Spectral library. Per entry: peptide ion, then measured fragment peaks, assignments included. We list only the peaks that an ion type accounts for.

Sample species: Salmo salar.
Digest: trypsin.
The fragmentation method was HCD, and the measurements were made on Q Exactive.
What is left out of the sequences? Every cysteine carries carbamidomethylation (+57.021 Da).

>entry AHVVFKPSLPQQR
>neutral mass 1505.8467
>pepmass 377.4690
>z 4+
        mz  abundance        ion
   101.071          8 immonium Q
   110.071         17 immonium H
   112.087          3 immonium R-NH3
   120.081         10 immonium F
   157.097          9 internal-PS-CO
   157.109          3     y1-H2O
   158.092         12     y1-NH3
   167.082         12 internal-PS-H2O
   175.119         31         y1
   181.109         13         a2
   185.092         14 internal-PS
   198.123          2 internal-PQ-CO
   209.103        100         b2
   209.140          4 internal-HV-CO
   226.118          9 internal-PQ
   237.134          6 internal-HV
   256.135         40  y4-NH3 2+
   264.648         31      y4 2+
   276.170          6 internal-FK
   280.165          7 internal-PSL-H2O
   286.151         15     y2-NH3
   290.162          5     b3-H2O
   298.176          6 internal-PSL
   303.177         47         y2
   308.171         67         b3
   313.189          3 internal-KPS
   336.201          4 internal-HVV
   407.239         21         b4
   413.225          6     y3-H2O
   414.209         61     y3-NH3
   424.740          5  b8-H2O 2+
   426.271          6 internal-KPSL
   431.235         32         y3
   433.747          9      b8 2+
   490.287          5      b9 2+
   511.264         10     y4-NH3
   526.313          4         a5
   528.289         34         y4
   554.311         17         b5
//
How sure: 0.99